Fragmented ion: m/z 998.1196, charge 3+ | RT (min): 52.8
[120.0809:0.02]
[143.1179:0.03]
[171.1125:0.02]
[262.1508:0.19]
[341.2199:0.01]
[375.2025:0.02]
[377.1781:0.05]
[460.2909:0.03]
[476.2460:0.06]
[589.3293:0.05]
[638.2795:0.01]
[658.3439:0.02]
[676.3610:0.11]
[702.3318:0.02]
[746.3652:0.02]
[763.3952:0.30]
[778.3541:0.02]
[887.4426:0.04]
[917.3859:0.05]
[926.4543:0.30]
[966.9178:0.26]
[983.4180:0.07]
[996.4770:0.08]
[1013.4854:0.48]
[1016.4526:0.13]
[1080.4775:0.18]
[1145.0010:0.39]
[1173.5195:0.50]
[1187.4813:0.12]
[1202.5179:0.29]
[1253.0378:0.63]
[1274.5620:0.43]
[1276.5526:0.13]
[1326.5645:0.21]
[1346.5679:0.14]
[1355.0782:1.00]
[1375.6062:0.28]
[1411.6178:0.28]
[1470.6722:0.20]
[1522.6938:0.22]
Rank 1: GILGFTDEQVVSSDFTTC[Carbamidomethyl]SYSSIVDSR with a sodium ion in place of a proton (+21.982 Da); the site is not settled (probable)
Observed mass: 2991.337 Da
Matched peaks: y24++ at 1355.0782, y22++ at 1253.0378, y10 at 1173.5195, y9 at 1013.4854, y11 at 1274.5620, y20++ at 1145.0010, y8 at 926.4543, y7 at 763.3952, y21++ at 1202.5179, y25++ at 1411.6178, y12 at 1375.6062, y17++ at 966.9178, y13 at 1522.6938, y23++ at 1326.5645, b14 at 1470.6722, y2 at 262.1508, y19++ at 1080.4775, y24-NH3++ at 1346.5679, y18++ at 1016.4526, y6 at 676.3610, y9-NH3 at 996.4770, y4 at 476.2460, y16++ at 917.3859, b6 at 589.3293, y3 at 377.1781, a2 at 143.1179, b2 at 171.1125, imm. F at 120.0809, y7-NH3 at 746.3652, y6-H2O at 658.3439, b4 at 341.2199

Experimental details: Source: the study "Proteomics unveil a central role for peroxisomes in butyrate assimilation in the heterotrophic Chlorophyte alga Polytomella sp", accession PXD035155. Taxonomy: Polytomella sp. SAG 198.80. Sample conditions: strain: SAG 198.80; material: cells; medium: HAP medium with acetate (1 gC/L); time: exponential growth phase. Cleaved with trypsin. The mass spectrometer used for acquisition was Q Exactive HF.